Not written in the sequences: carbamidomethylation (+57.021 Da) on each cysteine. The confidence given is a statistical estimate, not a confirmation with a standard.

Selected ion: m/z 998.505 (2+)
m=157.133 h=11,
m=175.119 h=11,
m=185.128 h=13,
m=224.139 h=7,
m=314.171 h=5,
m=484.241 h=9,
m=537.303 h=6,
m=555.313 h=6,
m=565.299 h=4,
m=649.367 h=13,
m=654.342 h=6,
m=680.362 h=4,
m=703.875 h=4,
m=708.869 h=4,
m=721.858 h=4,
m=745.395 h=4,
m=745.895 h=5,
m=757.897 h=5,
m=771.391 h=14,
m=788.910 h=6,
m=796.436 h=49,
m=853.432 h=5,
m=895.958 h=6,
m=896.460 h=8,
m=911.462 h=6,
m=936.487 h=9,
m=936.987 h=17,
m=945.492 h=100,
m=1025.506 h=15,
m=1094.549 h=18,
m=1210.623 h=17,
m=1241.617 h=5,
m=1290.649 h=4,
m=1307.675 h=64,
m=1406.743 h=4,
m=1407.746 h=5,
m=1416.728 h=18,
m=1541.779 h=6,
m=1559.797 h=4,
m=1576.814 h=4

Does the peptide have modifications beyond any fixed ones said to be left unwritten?
Yes, it has acetylation on the N-terminus and oxidation on M5.

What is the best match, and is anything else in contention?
{"(+42.01)-ALESM(+15.99)VPGKNDFPYTIR": "high"}

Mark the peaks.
{"175.119": "y1", "649.367": "y5", "796.436": "y6", "911.462": "y7", "1025.506": "y8", "1210.623": "y10", "1307.675": "y11", "654.342": "y11^2+", "1406.743": "y12", "703.875": "y12^2+", "1290.649": "y11-NH3", "1576.814": "y14-CH4SO", "1407.746": "y12 isotope"}

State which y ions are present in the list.
y1, y5, y6, y7, y8, y10, y11 and y12.

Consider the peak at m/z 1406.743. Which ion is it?
That peak, m/z 1406.743, is y12: the last 12 residues (VPGKNDFPYTIR), charge 1+.